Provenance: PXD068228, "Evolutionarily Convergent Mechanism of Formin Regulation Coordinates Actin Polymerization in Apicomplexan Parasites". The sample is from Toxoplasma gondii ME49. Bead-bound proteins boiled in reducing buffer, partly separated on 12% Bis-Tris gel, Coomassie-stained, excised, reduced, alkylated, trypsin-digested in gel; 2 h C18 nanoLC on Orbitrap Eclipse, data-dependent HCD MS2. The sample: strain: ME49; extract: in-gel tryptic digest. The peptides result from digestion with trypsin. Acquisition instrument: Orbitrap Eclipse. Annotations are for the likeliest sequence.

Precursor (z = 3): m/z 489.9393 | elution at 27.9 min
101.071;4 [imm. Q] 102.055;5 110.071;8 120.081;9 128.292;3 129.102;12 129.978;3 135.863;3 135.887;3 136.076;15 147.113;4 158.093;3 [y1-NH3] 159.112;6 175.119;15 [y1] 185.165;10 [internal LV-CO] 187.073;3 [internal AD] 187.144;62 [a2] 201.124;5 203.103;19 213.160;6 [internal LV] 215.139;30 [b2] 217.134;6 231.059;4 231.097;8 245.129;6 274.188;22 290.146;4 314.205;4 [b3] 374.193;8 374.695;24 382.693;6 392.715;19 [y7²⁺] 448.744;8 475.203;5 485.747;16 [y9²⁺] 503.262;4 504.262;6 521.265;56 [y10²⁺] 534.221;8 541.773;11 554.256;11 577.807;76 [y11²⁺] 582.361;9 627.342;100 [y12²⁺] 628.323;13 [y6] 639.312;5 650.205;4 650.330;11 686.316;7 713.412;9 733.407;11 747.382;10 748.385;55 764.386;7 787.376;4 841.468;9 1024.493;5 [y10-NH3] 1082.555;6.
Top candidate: TLVLAADRPGNQGR, probability 99%
Calculated mass: 1466.7954 Da
Error: +0.5 ppm
Bonds covered: 7 of 13
Neutral mass: 1466.796 Da